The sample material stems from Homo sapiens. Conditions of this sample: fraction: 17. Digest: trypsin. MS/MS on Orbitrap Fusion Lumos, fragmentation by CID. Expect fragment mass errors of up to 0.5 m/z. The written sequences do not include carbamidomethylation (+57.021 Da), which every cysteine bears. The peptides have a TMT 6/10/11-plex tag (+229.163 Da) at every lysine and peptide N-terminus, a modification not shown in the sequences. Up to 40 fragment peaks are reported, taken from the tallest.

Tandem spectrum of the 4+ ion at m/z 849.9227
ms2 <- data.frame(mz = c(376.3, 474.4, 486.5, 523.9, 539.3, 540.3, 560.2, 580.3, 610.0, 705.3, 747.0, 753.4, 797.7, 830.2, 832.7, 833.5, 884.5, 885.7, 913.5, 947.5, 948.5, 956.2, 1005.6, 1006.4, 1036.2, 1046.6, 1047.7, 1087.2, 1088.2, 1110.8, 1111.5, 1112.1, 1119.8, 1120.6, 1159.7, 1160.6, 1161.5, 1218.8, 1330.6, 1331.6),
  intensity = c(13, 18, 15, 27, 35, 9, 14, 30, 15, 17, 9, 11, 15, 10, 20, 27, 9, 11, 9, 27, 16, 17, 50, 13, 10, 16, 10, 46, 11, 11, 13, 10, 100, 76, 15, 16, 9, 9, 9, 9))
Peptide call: AFADALEVIPMALSENSGM(ox)NPIQTM(ox)TEVR, probability 70%; AFADALEVIPM(ox)ALSENSGM(ox)NPIQTMTEVR, probability 10%; AFADALEVIPM(ox)ALSENSGMNPIQTM(ox)TEVR, probability 10%
The doubt is over which residue is modified.
Measured neutral mass: 3395.662 Da
Marked peaks, taking the likeliest candidate:
m/z 1119.8: y20++
m/z 1005.6: y18++
m/z 580.3: b9++
m/z 947.5: b7+
m/z 474.4: b7++
m/z 705.3: b5+
m/z 948.5: b7+ iso1
m/z 1046.6: b8+
m/z 1159.7: b9+
m/z 885.7: b15-H2O++
m/z 830.2: b14++
m/z 1047.7: b8+ iso1
m/z 913.5: y16++